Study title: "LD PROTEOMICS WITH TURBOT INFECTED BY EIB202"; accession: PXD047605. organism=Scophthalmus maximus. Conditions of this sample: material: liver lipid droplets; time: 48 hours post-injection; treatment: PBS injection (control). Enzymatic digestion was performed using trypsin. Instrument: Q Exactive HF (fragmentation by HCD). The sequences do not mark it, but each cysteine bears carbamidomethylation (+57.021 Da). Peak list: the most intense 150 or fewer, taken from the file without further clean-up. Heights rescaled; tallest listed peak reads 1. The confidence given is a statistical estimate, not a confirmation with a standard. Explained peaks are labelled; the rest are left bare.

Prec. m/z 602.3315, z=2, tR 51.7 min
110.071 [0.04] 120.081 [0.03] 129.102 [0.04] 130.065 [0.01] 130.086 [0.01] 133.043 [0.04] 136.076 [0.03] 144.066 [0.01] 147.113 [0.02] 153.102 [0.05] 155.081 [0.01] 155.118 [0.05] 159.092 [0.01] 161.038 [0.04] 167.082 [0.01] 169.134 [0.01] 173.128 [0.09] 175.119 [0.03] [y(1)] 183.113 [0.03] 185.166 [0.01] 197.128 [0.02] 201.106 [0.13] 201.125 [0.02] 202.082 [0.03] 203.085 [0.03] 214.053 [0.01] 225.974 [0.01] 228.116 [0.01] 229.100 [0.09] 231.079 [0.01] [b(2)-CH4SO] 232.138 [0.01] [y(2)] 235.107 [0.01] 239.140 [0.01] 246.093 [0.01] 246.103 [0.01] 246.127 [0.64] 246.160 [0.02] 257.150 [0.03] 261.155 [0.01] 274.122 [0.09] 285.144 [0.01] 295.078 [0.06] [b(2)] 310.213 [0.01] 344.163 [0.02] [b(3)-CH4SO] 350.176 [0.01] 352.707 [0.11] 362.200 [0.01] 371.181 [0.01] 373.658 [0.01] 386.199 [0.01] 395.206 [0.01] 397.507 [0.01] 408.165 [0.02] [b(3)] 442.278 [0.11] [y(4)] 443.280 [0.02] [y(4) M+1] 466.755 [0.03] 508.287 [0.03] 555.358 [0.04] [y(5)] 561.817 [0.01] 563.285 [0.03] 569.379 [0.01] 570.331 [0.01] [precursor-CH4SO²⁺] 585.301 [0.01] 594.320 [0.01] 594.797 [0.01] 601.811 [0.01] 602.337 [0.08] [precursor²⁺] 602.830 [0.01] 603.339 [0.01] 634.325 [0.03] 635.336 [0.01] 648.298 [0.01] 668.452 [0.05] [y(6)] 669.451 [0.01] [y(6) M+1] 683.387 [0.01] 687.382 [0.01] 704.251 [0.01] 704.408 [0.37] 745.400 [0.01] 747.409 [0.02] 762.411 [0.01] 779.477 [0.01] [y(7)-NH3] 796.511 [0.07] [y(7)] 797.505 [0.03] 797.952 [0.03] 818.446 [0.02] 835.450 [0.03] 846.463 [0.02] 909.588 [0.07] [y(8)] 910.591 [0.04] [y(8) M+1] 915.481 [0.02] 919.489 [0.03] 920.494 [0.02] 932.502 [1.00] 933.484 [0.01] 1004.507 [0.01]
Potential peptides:
* M(ox)M(ox)IQLLPLGR | strong
Modifications: oxidation on M1 and oxidation on M2; Precursor error: -2.6 ppm; Intensity explained: 15%; Bonds covered: 7 of 9; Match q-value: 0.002; Precursor neutral mass: 1202.648 Da; Residues the ladder does not order: P7-L8
Probable co-eluting peptide: CIPMPVIGYR (2+), giving 274.122 = b(2); 395.206 = y(3); 508.287 = y(4); 704.408 = y(6); 835.450 = y(7); 932.502 = y(8)